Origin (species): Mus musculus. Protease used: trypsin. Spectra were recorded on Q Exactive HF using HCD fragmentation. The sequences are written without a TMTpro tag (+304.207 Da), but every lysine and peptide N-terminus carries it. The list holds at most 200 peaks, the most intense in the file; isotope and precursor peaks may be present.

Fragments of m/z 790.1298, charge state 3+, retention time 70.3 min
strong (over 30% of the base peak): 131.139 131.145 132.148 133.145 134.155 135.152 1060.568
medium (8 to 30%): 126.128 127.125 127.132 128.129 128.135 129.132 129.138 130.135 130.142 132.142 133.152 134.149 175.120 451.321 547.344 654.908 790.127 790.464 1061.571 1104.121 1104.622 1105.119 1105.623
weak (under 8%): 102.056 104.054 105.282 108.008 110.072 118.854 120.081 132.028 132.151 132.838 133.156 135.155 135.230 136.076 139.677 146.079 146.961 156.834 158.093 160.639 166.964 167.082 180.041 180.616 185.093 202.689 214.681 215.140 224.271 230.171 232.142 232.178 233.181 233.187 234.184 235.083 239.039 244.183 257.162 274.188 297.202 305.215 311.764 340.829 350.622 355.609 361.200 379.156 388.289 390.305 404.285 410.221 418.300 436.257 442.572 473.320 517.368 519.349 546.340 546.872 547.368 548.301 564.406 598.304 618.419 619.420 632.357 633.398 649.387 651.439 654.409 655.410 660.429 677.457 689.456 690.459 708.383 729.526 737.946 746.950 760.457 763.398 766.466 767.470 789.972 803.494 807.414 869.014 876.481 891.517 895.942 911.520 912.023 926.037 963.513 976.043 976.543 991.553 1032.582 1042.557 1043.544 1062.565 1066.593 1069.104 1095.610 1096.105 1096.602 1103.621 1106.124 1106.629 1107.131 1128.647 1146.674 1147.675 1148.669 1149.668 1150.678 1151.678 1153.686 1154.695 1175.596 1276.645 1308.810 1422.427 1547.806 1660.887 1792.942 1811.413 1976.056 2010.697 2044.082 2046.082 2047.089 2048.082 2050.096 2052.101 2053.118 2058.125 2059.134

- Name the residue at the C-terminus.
  Arginine (R)

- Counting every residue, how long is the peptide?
  Length: 16 residues.

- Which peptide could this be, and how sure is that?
  LEIKTDPSIMGGMIVR (confidence 99%)

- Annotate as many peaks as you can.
  175.12,y1
274.19,y2
632.36,y6
763.40,y7
876.48,y8
963.51,y9
1060.57,y10
1175.60,y11
1276.65,y12
911.52,y14 2+
976.04,y15 2+
418.30,b1
547.34,b2
660.43,b3
546.87,b4 2+
1308.81,b6
654.91,b6 2+
746.95,b8 2+
803.49,b9 2+
869.01,b10 2+
926.04,b12 2+
991.55,b13 2+
158.09,y1-NH3
257.16,y2-NH3
1042.56,y10-H2O
1043.54,y10-NH3
737.95,b8-H2O 2+
390.31,a1
519.35,a2
790.13,p 3+
167.08,internal PS-H2O
185.09,internal PS
649.39,internal KTD
102.06,immonium E
104.05,immonium M
305.22,cleaved tag
126.13,reporter
127.13,reporter
127.13,reporter
128.13,reporter
128.14,reporter
129.13,reporter
129.14,reporter
130.14,reporter
130.14,reporter
131.14,reporter
131.15,reporter
132.14,reporter
132.15,reporter
132.15,reporter
133.15,reporter
133.15,reporter
133.16,reporter
134.15,reporter
134.16,reporter
135.15,reporter
135.16,reporter
655.41,b6 2+ isotope
790.46,p 3+ isotope
912.02,y14 2+ isotope
976.54,y15 2+ isotope
1061.57,y10 isotope
1062.57,y10 2nd isotope
Apparently also in the isolation window: VITAFNDGLNHLDSLK [z=3] - y1 451.32, b2 517.37, y2 564.41, b3 618.42, y3 651.44, b4 689.46, y4 766.47